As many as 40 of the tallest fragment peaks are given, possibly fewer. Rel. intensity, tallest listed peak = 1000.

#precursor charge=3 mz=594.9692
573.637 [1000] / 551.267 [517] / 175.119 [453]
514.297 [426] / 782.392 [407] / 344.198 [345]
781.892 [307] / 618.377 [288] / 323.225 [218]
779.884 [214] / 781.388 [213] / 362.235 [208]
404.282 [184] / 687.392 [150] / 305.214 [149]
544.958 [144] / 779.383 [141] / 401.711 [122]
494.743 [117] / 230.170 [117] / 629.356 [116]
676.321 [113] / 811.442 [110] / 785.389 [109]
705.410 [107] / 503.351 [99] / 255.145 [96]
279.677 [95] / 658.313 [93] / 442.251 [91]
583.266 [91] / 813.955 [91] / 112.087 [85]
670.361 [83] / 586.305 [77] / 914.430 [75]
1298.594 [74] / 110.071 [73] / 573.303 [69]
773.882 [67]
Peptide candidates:
1. (+304.21)-VVDSM(+15.99)EDEVQRR [firm]
Chemical formula: C66[13C]7H124N20[15N]2O27S | Theoretical neutral mass: 1781.8903 Da | Share of listed intensity explained: 54% | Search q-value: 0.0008 | Protein: Phenylalanine--tRNA ligase alpha subunit (FARSA, Q9Y285) | Protein positions: 128-139 | Organism: Homo sapiens
Marked peaks: 573.64 is precursor-CH4SO+++ | 551.27 is y9-CH4SO++ | 175.12 is y1 | 344.20 is y5++ | 618.38 is b3 | 404.28 is b1 | 687.39 is y5 | 305.21 is whole tag | 401.71 is y6++ | 785.39 is y6-NH3 | 705.41 is b4 | 503.35 is b2 | 279.68 is y4++ | 442.25 is y3-NH3 | 583.27 is y9++ | 112.09 is imm(R-NH3) | 670.36 is y5-NH3 | 914.43 is y7-NH3

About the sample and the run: The sample was sourced from Homo sapiens. The digesting enzyme was trypsin. These are HCD spectra acquired on Orbitrap Exploris 480.